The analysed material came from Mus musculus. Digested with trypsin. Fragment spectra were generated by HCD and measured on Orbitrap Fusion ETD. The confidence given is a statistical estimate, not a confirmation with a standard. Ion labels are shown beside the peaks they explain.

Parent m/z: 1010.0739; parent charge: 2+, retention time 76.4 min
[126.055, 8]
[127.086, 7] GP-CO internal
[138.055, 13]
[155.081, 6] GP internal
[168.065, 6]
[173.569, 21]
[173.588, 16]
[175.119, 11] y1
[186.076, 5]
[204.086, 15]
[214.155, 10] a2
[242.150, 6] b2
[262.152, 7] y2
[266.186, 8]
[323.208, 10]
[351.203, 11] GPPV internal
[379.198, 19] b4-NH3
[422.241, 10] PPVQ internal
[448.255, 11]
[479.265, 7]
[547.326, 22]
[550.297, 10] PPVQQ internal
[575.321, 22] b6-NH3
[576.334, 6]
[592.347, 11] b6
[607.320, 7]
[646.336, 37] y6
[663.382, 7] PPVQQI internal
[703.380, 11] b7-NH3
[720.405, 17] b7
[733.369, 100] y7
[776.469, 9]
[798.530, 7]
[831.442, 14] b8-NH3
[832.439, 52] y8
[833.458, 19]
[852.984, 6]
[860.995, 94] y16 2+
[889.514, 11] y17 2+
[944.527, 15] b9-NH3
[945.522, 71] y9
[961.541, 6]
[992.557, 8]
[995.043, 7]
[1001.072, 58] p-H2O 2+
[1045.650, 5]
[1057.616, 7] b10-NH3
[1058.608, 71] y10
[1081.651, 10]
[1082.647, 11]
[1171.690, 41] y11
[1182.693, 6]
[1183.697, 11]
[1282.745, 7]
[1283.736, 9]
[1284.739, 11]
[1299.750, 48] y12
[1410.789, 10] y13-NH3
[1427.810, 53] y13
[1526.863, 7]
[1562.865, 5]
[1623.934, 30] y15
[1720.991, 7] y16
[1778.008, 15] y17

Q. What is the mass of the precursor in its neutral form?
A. M = (m/z − 1.00728) × 2 = 2018.133 Da.

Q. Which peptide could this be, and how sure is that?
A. QLGPPVQQIILVSPMGVSR
Reliability: secure, 99%

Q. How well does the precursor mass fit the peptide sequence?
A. The calculated value is m/z 1010.0746, and the resulting error is -0.7 ppm.

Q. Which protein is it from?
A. General vesicular transport factor p115 (Uso1, Q9Z1Z0), residues 152 to 170.

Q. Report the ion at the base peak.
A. Assignment for m/z 733.369: y7, i.e. the last 7 residues (SPMGVSR), charge 1+.